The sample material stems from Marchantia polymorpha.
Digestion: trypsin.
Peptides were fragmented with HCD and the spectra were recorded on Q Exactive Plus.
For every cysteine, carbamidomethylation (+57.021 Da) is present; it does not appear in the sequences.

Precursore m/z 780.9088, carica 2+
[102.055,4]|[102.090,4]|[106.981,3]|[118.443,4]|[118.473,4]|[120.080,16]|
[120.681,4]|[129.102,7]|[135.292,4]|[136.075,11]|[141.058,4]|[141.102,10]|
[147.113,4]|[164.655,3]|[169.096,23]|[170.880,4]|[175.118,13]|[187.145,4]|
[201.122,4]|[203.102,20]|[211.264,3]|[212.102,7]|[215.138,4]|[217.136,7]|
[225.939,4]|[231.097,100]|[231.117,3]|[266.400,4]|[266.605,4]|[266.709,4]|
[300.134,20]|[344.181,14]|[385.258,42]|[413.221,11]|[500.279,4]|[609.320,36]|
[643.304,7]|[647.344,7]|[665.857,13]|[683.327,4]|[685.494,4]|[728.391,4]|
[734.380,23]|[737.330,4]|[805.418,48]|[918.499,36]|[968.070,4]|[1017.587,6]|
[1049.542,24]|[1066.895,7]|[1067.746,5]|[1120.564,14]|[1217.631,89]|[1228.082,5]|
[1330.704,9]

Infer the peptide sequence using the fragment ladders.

The uncharged mass of the precursor at m/z 780.9088 (2+) is 1559.803 Da.

y series read C-terminus first; origin at water plus a proton (19.018):
y1 175.118: +156.100 = R
y3 385.258: +210.140 = possibly L/I + P (order not shown)
y4 500.279: +115.021 = D
y5 647.344: +147.065 = F
y6 734.380: +87.036 = S
y7 805.418: +71.038 = A
y8 918.499: +113.081 = L/I
y9 1049.542: +131.043 = M
y10 1120.564: +71.022 = A
y11 1217.631: +97.067 = P
y12 1330.704: +113.073 = L/I
MH+ - last y ion: 230.11 = possibly E + T, or M + V (order not shown)

From the N-terminus, the b series, with one proton (1.007) as its origin:
b2 231.097: +230.090 = possibly E + T, or M + V (order not shown)
b3 344.181: +113.084 = L/I
b 643.304: +299.123 = an unassigned stretch

Result: {230.090}LPAMLASFD{210.140}R, incomplete where a mass is shown. Read L as L or I.

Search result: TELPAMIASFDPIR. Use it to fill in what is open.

- TE: calculated 230.090, observed 230.090
- PI: calculated 210.137, observed 210.140
Peptide mass: 1559.802 Da (calculated).

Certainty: 99%
Peaks accounted for: E immonium 102.06, F immonium 120.08, internal PA-CO 141.10, internal PA 169.10, y1 175.12, a2 203.10, b2 231.10, internal PAM 300.13, b3 344.18, y3 385.26, internal LPAM 413.22, y4 500.28, y11++ 609.32, b6 643.30, y5 647.34, y12++ 665.86, y6 734.38, y7 805.42, y8 918.50, y9 1049.54, y10 1120.56, y11 1217.63, y12 1330.70